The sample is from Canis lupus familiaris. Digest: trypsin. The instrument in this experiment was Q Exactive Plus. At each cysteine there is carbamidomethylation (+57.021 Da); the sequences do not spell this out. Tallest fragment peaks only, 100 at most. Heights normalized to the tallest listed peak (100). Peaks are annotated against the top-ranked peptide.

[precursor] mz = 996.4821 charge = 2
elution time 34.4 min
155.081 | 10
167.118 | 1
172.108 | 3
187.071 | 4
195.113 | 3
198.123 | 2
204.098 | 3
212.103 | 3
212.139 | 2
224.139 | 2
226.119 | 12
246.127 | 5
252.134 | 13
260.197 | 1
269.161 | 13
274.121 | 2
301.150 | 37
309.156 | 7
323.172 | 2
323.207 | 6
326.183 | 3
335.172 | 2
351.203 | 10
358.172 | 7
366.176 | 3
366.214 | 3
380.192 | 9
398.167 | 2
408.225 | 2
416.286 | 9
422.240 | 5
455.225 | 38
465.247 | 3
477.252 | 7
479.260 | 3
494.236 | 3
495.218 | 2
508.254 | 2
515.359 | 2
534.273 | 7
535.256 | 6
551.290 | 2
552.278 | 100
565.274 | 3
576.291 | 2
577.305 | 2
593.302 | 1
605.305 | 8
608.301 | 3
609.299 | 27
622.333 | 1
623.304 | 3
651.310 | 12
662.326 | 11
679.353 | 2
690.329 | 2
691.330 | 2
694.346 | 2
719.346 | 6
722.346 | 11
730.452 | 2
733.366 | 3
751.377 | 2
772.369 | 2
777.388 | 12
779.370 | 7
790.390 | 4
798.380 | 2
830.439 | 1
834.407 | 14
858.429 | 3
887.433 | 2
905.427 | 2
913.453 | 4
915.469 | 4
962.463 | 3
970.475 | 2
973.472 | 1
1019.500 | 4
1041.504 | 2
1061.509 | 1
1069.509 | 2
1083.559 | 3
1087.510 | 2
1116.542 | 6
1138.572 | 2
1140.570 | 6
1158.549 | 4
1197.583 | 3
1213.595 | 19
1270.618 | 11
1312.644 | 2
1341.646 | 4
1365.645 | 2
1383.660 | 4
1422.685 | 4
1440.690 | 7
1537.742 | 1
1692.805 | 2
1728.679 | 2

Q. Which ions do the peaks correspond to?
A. 204.098 is y2 +QG | 301.150 is y3 +P | 358.172 is y4 +G | 455.225 is y5 +P | 552.278 is y6 +P | 609.299 is y7 +G | 777.388 is y9 +PA | 834.407 is y10 +G | 962.463 is y12 +GA | 1116.542 is y14 +PG | 1213.595 is y15 +P | 1270.618 is y16 +G | 1341.646 is y17 +A | 187.071 is b2 +GE | 398.167 is b5 +GGP | 495.218 is b6 +P | 651.310 is b8 +GV | 722.346 is b9 +A | 779.370 is b10 +G | 973.472 is b12 +PP | 1087.510 is b14 +GG | 1158.549 is b15 +A | 1383.660 is b18 +GPA | 1440.690 is b19 +G | 1537.742 is b20 +P | 535.256 is y6-NH3 | 1069.509 is b14-H2O | 1365.645 is b18-H2O | 1422.685 is b19-H2O | 751.377 is a10 | 155.081 is internal-GP | 167.118 is internal-PP-CO | 195.113 is internal-PP | 198.123 is internal-PQ-CO | 212.103 is internal-GGP | 226.119 is internal-PQ | 252.134 is internal-GPP | 309.156 is internal-GGPP | 323.172 is internal-AGPP | 351.203 is internal-PPGV | 380.192 is internal-PGPQ | 422.240 is internal-PPGVA | 479.260 is internal-PPGVAG

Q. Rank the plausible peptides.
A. {"GEGGPPGVAGPPGGAGPAGPPGPQG": "99%"}

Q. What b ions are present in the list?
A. b2, b5, b6, b8, b9, b10, b12, b14, b15, b18, b19 and b20.